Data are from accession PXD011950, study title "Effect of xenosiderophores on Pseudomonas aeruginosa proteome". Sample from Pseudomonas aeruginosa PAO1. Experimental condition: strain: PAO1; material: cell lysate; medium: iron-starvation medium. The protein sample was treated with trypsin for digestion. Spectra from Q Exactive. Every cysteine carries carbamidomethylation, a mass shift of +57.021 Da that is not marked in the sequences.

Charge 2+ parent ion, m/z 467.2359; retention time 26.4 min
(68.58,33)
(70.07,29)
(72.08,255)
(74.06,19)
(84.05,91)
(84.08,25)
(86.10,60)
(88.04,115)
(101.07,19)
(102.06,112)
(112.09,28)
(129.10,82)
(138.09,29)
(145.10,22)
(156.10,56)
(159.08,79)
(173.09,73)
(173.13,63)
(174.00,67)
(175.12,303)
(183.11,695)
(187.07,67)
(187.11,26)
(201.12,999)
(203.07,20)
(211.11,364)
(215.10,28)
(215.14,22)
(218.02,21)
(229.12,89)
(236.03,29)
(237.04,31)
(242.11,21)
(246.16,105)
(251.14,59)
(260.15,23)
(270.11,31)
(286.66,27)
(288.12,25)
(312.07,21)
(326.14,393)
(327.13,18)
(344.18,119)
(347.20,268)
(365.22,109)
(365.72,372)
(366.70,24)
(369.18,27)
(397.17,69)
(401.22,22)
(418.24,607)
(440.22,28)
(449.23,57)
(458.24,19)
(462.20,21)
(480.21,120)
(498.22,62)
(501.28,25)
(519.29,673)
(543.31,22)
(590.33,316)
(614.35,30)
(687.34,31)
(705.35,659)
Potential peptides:
  EVDATATAR, near certain
Formula: C37H64N12O16
Organism: Pseudomonas aeruginosa
Observed mass: 932.457 Da
Residues the ladder does not order: E1-V2
Explained peaks:
72.08: imm V
74.06: imm T
84.05: imm E-H2O
88.04: imm D
102.06: a1
112.09: imm R-NH3
145.10: internal-AT-CO
159.08: internal-DA-CO
173.09: internal-AT
175.12: y1
187.07: internal-DA
187.11: internal-VD-CO
201.12: a2
211.11: b2-H2O
215.10: internal-VD
229.12: b2
246.16: y2
251.14: y5-H2O²⁺
260.15: y5²⁺
270.11: internal-DAT-H2O
286.66: y6-H2O²⁺
288.12: internal-DAT
326.14: b3-H2O
344.18: y7-H2O²⁺
347.20: y3
397.17: b4-H2O
401.22: y4-NH3
418.24: y4
498.22: b5-H2O
501.28: y5-H2O
519.29: y5
590.33: y6
687.34: y7-H2O
705.35: y7